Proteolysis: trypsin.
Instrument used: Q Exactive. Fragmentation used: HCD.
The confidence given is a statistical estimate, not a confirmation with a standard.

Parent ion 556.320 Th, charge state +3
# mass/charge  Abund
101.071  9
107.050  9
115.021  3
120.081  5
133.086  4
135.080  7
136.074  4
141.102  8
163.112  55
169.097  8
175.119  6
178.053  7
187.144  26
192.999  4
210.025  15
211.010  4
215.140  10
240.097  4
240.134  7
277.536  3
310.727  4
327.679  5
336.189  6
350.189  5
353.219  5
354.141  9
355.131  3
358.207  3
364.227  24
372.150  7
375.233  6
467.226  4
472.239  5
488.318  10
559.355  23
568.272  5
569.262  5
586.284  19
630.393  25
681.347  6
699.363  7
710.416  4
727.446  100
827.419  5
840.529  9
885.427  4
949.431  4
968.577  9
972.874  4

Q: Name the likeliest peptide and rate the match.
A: TIEQNIQLPAALLSR
P(correct): 99%
Close rivals: nothing close

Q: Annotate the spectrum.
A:
101.07 → immonium Q
141.10 → int PA-CO
169.10 → int PA
175.12 → y1
187.14 → a2
215.14 → b2
240.13 → int PAA
353.22 → int LPAA
354.14 → int EQN-H2O
358.21 → y3-NH3
364.23 → y7++
372.15 → int EQN
375.23 → y3
472.24 → b4
488.32 → y4
559.36 → y5
568.27 → b5-H2O
569.26 → b5-NH3
586.28 → b5
630.39 → y6
681.35 → b6-H2O
699.36 → b6
710.42 → y7-NH3
727.45 → y7
827.42 → b7
840.53 → y8
968.58 → y9

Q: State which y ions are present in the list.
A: y1, y3, y4, y5, y6, y7, y8 and y9.

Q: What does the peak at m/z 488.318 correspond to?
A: The peak at m/z 488.318 is assigned to y4, which represents the last 4 residues (LLSR), charge 1+.

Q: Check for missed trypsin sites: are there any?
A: Zero.